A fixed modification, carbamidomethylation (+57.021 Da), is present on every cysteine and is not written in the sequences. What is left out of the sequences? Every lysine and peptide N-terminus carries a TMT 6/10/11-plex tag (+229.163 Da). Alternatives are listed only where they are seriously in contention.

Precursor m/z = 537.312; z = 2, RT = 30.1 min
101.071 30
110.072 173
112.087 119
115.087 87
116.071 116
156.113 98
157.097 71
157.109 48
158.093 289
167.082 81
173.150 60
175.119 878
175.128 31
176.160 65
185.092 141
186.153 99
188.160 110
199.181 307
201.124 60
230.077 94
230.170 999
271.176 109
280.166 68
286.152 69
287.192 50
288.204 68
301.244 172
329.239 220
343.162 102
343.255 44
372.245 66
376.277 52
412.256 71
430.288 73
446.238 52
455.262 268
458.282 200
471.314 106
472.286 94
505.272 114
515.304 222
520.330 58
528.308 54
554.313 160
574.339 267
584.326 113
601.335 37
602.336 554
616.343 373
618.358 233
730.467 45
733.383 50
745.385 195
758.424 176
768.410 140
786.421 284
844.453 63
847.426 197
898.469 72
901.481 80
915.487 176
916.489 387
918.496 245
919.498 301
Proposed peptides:
1. VEGSPSLR (confidence 99%)
Modifications: only the fixed ones
Calculated monoisotopic mass: 1072.6080 Da
Bond coverage: 6 of 7
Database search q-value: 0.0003
Protein match: Ryanodine receptor 1 (Ryr1, E9PZQ0)
Species: Mus musculus
Residues whose order the peaks leave open: P5-S6
Fragment annotation: 112.09 -> immonium R-NH3 | 157.10 -> internal SP-CO | 157.11 -> y1-H2O | 158.09 -> y1-NH3 | 167.08 -> internal SP-H2O | 175.12 -> y1 | 185.09 -> internal SP | 201.12 -> internal SL | 230.17 -> tag ion | 271.18 -> y2-NH3 | 280.17 -> y5++ | 288.20 -> y2 | 301.24 -> a1 | 329.24 -> b1 | 430.29 -> a2 | 455.26 -> y4-NH3 | 458.28 -> b2 | 472.29 -> y4 | 515.30 -> b3 | 528.31 -> precursor-H2O++ | 574.34 -> a4 | 584.33 -> b4-H2O | 602.34 -> b4 | 616.34 -> y6 | 745.39 -> y7 | 758.42 -> a6 | 768.41 -> b6-H2O | 786.42 -> b6

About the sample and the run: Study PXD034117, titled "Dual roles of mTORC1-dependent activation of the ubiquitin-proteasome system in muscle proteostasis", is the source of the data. Sample from Mus musculus. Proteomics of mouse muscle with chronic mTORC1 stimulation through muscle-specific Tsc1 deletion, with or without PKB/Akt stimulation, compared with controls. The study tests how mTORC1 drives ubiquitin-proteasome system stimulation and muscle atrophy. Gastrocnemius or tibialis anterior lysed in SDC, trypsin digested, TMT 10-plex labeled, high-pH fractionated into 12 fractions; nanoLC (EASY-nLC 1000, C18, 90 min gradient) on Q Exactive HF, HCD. The peptides result from digestion with trypsin. Data acquired on Q Exactive HF.